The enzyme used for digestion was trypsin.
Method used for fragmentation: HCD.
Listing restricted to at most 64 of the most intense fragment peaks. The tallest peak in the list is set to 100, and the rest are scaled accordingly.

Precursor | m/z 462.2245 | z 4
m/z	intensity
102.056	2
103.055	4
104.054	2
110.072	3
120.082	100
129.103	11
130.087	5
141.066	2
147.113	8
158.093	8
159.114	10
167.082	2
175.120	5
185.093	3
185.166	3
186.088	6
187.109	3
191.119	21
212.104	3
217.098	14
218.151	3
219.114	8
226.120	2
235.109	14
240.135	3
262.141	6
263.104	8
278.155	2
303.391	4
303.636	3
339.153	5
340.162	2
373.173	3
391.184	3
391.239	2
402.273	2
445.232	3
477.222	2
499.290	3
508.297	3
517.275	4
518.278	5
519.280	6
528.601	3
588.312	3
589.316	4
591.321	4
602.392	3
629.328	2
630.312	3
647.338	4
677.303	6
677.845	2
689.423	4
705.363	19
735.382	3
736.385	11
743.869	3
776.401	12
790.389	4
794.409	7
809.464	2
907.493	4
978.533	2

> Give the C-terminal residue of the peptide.
That is lysine (K).

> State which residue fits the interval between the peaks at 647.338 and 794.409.
For a gap of 147.071, the match is phenylalanine (F), with residue mass 147.068.

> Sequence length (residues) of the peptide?
15 residues.

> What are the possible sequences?
FDPNQHEALFQKEDK, fairly confident

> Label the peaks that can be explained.
147.113 (y1), 262.141 (y2), 391.184 (y3), 519.280 (y4), 647.338 (y5), 794.409 (y6), 907.493 (y7), 978.533 (y8), 743.869 (y12^2), 528.601 (y13^3), 263.104 (b2), 129.103 (y1-H2O), 130.087 (y1-NH3), 373.173 (y3-H2O), 629.328 (y5-H2O), 630.312 (y5-NH3), 776.401 (y6-H2O), 677.845 (y11-H2O^2), 235.109 (a2), 212.104 (int(PN)), 340.162 (int(PNQ)), 477.222 (int(PNQH)), 677.303 (int(PNQHEA)), 102.056 (imm E), 110.072 (imm H), 120.082 (imm F)